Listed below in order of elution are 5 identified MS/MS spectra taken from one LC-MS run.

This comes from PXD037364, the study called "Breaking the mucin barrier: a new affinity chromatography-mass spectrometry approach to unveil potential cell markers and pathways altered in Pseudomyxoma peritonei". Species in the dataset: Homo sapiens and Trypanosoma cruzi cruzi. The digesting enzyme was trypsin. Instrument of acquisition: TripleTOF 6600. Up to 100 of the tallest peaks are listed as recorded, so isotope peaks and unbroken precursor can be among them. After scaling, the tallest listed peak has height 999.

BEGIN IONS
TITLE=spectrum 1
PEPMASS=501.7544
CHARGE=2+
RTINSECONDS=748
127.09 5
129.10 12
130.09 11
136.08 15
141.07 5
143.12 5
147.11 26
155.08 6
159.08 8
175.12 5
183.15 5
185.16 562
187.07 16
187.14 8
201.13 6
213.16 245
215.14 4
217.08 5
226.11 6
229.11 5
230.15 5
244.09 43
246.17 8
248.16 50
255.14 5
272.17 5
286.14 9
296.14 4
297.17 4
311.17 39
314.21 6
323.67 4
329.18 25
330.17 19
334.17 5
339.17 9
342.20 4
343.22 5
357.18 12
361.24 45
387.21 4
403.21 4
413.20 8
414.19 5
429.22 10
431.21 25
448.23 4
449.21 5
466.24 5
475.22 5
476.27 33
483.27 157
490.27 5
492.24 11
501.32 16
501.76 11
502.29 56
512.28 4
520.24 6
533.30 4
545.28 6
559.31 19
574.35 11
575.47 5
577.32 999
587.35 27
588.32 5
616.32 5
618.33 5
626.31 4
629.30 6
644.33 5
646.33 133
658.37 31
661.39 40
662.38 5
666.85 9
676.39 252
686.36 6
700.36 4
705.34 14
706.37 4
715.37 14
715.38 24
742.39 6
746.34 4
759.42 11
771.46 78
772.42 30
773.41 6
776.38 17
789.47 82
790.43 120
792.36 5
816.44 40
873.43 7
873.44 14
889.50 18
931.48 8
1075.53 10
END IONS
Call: ADGLYPNPR
Match confidence: probable
Ion assignments:
  136.08 imm(Y)
  159.08 a2
  175.12 y1
  187.07 b2
  244.09 b3
  255.14 y2-NH3
  272.17 y2
  323.67 y5++
  329.18 a4
  339.17 b4-H2O
  357.18 b4
  466.24 y8++
  483.27 y4
  492.24 a5
  501.76 precursor++
  520.24 b5
  629.30 y5-NH3
  646.33 y5
  742.39 y6-NH3
  759.42 y6
  816.44 y7
  931.48 y8

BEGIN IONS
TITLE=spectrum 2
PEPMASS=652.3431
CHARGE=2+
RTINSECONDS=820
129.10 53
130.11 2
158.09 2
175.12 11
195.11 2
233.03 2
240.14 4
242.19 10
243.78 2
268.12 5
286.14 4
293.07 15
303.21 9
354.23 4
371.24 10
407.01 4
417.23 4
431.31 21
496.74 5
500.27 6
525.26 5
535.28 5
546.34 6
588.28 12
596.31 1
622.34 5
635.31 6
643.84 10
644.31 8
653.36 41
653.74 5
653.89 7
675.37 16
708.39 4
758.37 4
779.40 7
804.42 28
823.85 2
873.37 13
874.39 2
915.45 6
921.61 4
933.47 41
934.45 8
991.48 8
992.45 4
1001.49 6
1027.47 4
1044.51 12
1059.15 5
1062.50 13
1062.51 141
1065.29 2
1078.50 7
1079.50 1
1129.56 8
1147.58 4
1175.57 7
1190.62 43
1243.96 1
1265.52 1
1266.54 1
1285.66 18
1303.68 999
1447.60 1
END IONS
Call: LKEETTAEGGLR
Match confidence: probable
Ion assignments:
  158.09 y1-NH3
  175.12 y1
  242.19 b2
  371.24 b3
  500.27 b4
  643.84 precursor-NH3++
  804.42 y8
  915.45 y9-H2O
  933.47 y9
  1044.51 y10-H2O
  1062.51 y10
  1129.56 b11
  1190.62 y11
  1303.68 precursor

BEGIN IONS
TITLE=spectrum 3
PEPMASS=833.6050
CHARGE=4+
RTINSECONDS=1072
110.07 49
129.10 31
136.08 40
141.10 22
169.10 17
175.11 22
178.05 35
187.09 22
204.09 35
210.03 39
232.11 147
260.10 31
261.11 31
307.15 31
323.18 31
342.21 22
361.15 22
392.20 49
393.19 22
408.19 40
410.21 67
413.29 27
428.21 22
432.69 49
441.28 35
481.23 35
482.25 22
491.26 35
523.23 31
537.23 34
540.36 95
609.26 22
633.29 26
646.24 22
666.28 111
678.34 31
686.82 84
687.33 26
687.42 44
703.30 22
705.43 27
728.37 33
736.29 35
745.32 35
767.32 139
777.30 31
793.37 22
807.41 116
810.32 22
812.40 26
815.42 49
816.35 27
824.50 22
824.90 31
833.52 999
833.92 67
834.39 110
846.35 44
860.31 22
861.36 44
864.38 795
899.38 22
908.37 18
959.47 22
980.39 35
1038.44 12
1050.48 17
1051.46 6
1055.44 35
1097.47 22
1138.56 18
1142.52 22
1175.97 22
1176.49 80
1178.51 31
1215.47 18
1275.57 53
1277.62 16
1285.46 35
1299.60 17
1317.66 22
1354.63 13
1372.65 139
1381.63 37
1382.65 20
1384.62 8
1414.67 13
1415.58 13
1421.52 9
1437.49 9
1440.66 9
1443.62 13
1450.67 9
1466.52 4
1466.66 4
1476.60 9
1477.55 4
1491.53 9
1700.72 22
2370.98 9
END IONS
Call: C(+57.02)VTADKC(+57.02)GC(+57.02)YVEDTHYPPGASVPTEETC(+57.02)K
Match confidence: probable
Ion assignments:
  110.07 imm(H)
  136.08 imm(Y)
  232.11 a2
  260.10 b2
  307.15 y2
  361.15 b3
  408.19 y3
  410.21 internal PPGAS
  432.69 y7++
  537.23 y4
  666.28 y5
  686.82 y13++
  687.33 y13++ M+1
  767.32 y6
  846.35 y7-H2O
  864.38 y7
  980.39 b16++
  1050.48 y9
  1175.97 b21-H2O++
  1176.49 b21-NH3++
  1178.51 y11
  1215.47 b10
  1275.57 y12
  1354.63 y13-H2O
  1372.65 y13

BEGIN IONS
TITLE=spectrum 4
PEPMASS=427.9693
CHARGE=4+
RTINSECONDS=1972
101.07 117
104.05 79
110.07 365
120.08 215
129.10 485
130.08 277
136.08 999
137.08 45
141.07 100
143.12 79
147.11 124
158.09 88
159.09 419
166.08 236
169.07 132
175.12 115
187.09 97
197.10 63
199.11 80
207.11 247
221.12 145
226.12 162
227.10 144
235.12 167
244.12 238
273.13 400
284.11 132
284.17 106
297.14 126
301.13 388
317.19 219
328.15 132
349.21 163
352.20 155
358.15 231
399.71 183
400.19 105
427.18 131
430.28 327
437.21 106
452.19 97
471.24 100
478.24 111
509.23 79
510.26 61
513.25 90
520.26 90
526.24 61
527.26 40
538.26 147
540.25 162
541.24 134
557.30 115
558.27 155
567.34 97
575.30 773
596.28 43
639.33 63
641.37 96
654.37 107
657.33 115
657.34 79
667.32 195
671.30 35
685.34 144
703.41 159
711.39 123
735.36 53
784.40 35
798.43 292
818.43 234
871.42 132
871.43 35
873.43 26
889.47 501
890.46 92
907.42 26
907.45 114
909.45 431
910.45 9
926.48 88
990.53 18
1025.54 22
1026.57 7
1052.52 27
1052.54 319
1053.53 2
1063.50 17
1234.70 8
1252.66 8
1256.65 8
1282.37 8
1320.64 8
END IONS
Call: NWGLSVYADKPETTK
Match confidence: secure
Ion assignments:
  129.10 y1-H2O
  136.08 imm(Y)
  137.08 imm(Y) M+1
  147.11 y1
  159.09 imm(W)
  227.10 internal PE
  273.13 a2
  284.11 b2-NH3
  301.13 b2
  328.15 internal PET
  349.21 y3
  352.20 y6++
  358.15 b3
  471.24 b4
  478.24 y4
  540.25 b5-H2O
  541.24 b5-NH3
  557.30 y5-H2O
  558.27 b5
  575.30 y5
  639.33 b6-H2O
  657.34 b6
  703.41 y6
  818.43 y7
  873.43 b8-H2O
  889.47 y8
  1052.52 y9
  1053.53 y9 M+1

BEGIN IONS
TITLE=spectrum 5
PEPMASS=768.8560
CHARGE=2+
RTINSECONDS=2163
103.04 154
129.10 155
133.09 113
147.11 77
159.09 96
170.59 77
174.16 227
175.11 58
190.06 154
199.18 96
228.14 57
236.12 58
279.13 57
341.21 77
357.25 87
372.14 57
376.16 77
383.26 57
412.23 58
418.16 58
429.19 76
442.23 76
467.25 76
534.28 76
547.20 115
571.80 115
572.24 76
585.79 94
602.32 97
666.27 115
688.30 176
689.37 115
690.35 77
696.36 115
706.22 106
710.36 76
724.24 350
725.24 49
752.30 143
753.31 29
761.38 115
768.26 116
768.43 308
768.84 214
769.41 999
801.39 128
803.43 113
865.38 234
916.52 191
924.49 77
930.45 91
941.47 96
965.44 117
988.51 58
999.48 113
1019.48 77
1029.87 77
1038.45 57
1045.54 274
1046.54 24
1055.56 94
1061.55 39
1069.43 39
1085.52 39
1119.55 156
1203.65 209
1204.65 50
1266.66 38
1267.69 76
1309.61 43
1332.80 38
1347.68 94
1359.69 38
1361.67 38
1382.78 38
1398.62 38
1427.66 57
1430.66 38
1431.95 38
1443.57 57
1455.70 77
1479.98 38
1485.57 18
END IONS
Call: (+42.01)-M(+15.99)EVMNLM(+15.99)EQPIK
Match confidence: probable
Ion assignments:
  129.10 y1-H2O
  190.06 b1
  357.25 y3
  418.16 b3
  761.38 y6
  988.51 y8
  1119.55 y9
  1347.68 y11